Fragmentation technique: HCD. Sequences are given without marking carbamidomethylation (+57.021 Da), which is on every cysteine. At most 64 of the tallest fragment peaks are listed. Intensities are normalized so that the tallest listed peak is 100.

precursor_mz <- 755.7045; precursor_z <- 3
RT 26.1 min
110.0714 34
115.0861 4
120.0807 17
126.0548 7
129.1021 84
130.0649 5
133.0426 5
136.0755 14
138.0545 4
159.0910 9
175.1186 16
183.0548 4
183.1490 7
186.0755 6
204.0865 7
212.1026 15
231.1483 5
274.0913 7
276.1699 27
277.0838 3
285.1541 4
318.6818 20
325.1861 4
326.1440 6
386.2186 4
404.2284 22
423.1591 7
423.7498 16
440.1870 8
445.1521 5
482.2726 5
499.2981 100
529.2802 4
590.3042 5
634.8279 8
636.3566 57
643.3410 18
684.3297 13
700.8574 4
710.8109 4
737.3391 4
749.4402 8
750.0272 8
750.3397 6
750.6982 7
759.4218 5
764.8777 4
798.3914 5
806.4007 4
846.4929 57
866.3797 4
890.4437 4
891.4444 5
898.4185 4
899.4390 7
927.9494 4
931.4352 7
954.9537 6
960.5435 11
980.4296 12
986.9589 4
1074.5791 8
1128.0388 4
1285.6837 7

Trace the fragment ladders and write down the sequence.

Converting the precursor at m/z 755.7045 (3+) to neutral mass gives 2264.092 Da.

y ions in order from the C-terminus, measured from water plus a proton (19.018):
y1 175.1186: +156.1008 = R
y 499.2981: +324.1795 = residues not identified by this step
y 636.3566: +137.0585 = H
y 749.4402: +113.0836 = L/I
y 846.4929: +97.0527 = P
y 960.5435: +114.0506 = N
y 1074.5791: +114.0356 = N
y 1285.6837: +211.1046 = maybe N + P; order not shown
Last y -> MH+ (whole peptide): 979.42 = residues not identified by this step

b series, reading in from the N-terminus, initial value a proton (1.007):
b2 276.1699: +275.1626 = maybe F + K; order not shown
b3 404.2284: +128.0585 = Q
b4 590.3042: +186.0758 = W
b5 737.3391: +147.0349 = M(+15.99)
b6 866.3797: +129.0406 = E
b7 980.4296: +114.0499 = N

That gives (275.1626 Da)QWM[Oxidation]EN(211.1046 Da)NNPLH(324.1795 Da)R; these steps do not settle the rest. L is written for L/I.

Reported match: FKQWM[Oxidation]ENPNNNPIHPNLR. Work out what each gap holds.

275.1626 = FK (calculated 275.163)
211.1046 = PN (calculated 211.096)
324.1795 = PNL (calculated 324.180)
Total: 2264.091 Da calculated, 2264.092 Da from the precursor.

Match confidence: 0.99
What each peak is: 175.1186 is y1, 499.2981 is y4, 636.3566 is y5, 318.6818 is y5^2+, 749.4402 is y6, 846.4929 is y7, 423.7498 is y7^2+, 960.5435 is y8, 1074.5791 is y9, 1285.6837 is y11, 643.3410 is y11^2+, 764.8777 is y13^2+, 931.4352 is y15^2+, 276.1699 is b2, 404.2284 is b3, 590.3042 is b4, 737.3391 is b5, 866.3797 is b6, 980.4296 is b7, 482.2726 is y4-NH3, 529.2802 is y9-NH3^2+, 634.8279 is y11-NH3^2+, 899.4390 is y15-CH4SO^2+, 986.9589 is y16-NH3^2+, 386.2186 is b3-H2O, 750.0272 is p-NH3^3+, 212.1026 is internal NP, 277.0838 is internal M[Oxidation]E, 325.1861 is internal NPI, 326.1440 is internal NPN, 440.1870 is internal NPNN, 110.0714 is H immonium, 120.0807 is F immonium, 159.0910 is W immonium